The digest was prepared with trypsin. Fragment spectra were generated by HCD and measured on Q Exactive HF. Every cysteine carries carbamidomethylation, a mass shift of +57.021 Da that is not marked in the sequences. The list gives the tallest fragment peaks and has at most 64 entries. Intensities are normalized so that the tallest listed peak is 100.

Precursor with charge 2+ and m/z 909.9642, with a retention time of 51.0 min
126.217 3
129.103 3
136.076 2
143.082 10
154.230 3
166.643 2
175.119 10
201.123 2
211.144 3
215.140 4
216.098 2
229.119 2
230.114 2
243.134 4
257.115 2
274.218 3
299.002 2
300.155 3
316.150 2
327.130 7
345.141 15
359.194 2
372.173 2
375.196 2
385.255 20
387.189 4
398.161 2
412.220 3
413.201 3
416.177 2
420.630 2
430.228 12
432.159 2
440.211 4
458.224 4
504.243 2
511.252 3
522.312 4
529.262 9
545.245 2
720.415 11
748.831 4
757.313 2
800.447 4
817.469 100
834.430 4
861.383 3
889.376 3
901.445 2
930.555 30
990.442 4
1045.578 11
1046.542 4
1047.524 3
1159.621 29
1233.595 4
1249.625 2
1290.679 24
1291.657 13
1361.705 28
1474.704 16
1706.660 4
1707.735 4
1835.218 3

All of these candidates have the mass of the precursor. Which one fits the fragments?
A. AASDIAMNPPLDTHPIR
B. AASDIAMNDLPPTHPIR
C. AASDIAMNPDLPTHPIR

Candidate B, AASDIAMNDLPPTHPIR.

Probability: 0.99
Fragment matches: b(2) = 143.08 | y(1) = 175.12 | internal DI-CO = 201.12 | internal LP = 211.14 | internal DI = 229.12 | b(3) = 230.11 | internal DIA = 300.16 | internal SDI = 316.15 | b(4)-H2O = 327.13 | b(4) = 345.14 | y(3) = 385.26 | internal ASDI = 387.19 | a(5) = 430.23 | b(5)-H2O = 440.21 | b(5) = 458.22 | b(6)-H2O = 511.25 | y(4) = 522.31 | b(6) = 529.26 | y(6) = 720.42 | b(8)-NH3 = 757.31 | y(7)-NH3 = 800.45 | y(7) = 817.47 | a(9) = 861.38 | b(9) = 889.38 | prec-NH3^2 = 901.45 | y(8) = 930.56 | y(9) = 1045.58 | y(10) = 1159.62 | y(11) = 1290.68 | y(12) = 1361.71